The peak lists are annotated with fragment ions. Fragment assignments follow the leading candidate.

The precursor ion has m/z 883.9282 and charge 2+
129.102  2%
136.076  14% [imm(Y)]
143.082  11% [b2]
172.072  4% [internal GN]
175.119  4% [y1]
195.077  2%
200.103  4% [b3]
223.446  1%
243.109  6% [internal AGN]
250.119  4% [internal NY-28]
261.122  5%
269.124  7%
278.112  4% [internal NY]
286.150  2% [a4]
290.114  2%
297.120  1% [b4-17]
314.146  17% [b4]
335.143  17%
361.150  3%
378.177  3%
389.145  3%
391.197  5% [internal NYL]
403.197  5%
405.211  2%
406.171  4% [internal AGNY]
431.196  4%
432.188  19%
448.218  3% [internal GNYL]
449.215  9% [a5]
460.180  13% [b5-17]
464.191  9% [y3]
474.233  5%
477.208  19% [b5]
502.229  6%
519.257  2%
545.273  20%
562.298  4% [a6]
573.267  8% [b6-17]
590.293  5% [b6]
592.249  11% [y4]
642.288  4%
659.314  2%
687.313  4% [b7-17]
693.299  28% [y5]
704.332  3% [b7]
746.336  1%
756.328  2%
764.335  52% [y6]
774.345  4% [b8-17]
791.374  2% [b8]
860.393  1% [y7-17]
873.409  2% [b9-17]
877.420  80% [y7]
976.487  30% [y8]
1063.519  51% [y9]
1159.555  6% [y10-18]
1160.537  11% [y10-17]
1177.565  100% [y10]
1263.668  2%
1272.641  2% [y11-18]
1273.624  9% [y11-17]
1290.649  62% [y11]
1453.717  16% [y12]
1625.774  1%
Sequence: AAGNYLNSVLATQEC(+57.02)R
Match probability: 99%
Close rivals: none
Modifications: carbamidomethylation on C15; Cleavages seen: 13 of 15; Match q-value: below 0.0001; Protein: Branched-chain-amino-acid aminotransferase (ilvE1, A0A060HE93); Protein positions: 158-173; Residues the ladder does not order: E14-C15

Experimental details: Sampled organism(s): Nitrososphaera viennensis EN76. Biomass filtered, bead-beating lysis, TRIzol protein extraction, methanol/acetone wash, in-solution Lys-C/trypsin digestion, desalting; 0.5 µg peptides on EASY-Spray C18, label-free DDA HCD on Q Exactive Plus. The sample: strain: EN76; material: cells; treatment: copper limitation (TETA chelator); time: 13 days; extract: TRIzol protein extract. Proteolytic enzyme: trypsin. The experiment used Q Exactive Plus as its mass spectrometer. Fragment m/z values are singly charged equivalents where a charge could be assigned, and as recorded otherwise.